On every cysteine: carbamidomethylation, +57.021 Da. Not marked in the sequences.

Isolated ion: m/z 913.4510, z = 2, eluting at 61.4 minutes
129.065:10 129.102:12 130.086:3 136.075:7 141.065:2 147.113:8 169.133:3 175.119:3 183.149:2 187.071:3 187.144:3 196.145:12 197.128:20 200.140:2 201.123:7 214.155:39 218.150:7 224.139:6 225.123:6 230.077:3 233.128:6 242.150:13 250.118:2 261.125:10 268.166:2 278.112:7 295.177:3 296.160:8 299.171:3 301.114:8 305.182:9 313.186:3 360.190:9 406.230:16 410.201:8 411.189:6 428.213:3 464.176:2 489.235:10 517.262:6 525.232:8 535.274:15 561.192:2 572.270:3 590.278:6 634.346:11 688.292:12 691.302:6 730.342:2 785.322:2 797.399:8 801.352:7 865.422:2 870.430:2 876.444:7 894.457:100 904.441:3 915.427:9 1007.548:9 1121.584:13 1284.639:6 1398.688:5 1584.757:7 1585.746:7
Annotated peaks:
m/z 147.113: y1 +K
m/z 218.150: y2 +A
m/z 305.182: y3 +S
m/z 406.230: y4 +T
m/z 535.274: y5 +E
m/z 634.346: y6 +V
m/z 797.399: y7 +Y
m/z 894.457: y8 +P
m/z 1007.548: y9 +I
m/z 1121.584: y10 +N
m/z 1284.639: y11 +Y
m/z 1398.688: y12 +N
m/z 1584.757: y14 +AD
m/z 242.150: b2 +QI
m/z 313.186: b3 +A
m/z 428.213: b4 +D
m/z 129.102: y1-H2O
m/z 130.086: y1-NH3
m/z 200.140: y2-H2O
m/z 201.123: y2-NH3
m/z 517.262: y5-H2O
m/z 876.444: y8-H2O
m/z 224.139: b2-H2O
m/z 225.123: b2-NH3
m/z 295.177: b3-H2O
m/z 296.160: b3-NH3
m/z 410.201: b4-H2O
m/z 411.189: b4-NH3
m/z 525.232: b5-NH3
m/z 688.292: b6-NH3
m/z 801.352: b7-H2O
m/z 915.427: b8-NH3
m/z 214.155: a2
m/z 904.441: parent-H2O++
m/z 187.071: int. AD
m/z 230.077: int. DN
m/z 233.128: int. PY-CO
m/z 250.118: int. NY-CO
m/z 261.125: int. PY
m/z 278.112: int. NY
m/z 301.114: int. ADN
m/z 360.190: int. PYV
m/z 464.176: int. ADNY
m/z 489.235: int. PYVE
m/z 590.278: int. PYVET
m/z 136.075: imm(Y)
ID: QIADNYNIPYVETSAK (99%)
Modified residues: none
Molecular formula: C81H124N20O28
Theoretical neutral mass: 1824.8894 Da
Explained intensity: 84%
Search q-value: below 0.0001
Precursor neutral mass: 1824.887 Da
Residues whose order the peaks leave open: Q1-I2

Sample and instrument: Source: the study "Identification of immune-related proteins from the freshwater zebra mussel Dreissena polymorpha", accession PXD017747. This sample is of Dreissena polymorpha origin. Digestion enzyme: trypsin. MS used: Q Exactive HF.